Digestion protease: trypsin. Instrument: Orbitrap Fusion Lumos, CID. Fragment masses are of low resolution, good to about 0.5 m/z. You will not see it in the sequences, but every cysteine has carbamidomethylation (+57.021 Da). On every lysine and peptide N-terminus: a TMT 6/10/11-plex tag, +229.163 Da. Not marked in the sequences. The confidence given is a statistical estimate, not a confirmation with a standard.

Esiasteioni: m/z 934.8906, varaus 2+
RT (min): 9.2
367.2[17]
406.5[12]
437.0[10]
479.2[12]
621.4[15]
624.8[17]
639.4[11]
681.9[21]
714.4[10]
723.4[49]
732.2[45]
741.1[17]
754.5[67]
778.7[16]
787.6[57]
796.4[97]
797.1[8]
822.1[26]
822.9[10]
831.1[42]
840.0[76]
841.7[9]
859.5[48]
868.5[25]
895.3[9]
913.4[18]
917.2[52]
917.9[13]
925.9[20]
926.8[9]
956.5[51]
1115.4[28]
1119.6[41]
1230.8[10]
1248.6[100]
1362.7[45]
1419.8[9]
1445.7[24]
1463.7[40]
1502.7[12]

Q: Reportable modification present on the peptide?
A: Negative.

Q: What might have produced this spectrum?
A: HGSGADSDYENTQSGD (0.99)

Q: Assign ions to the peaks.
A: b10 (1248.6), b13 2+ (796.4), b14 2+ (840.0), b6 (754.5), b8 (956.5), b11 (1362.7), b9 (1119.6), b12 (1463.7), y10 (1115.4), b15 2+ (868.5), y14 or b12-H2O (1445.7), b11 2+ (681.9), prec-H2O 2+ (925.9), y8 (913.4), b10 2+ (624.8), b1 (367.2), b5-H2O or y6 (621.4), y15 (1502.7), b5 (639.4), b7 (841.7)

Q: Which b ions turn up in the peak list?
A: b1, b5, b6, b7, b8, b9, b10, b11, b12, b13, b14 and b15.

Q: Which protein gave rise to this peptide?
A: ARF GTPase-activating protein GIT1 (GIT1, Q9Y2X7), residues 590 to 605.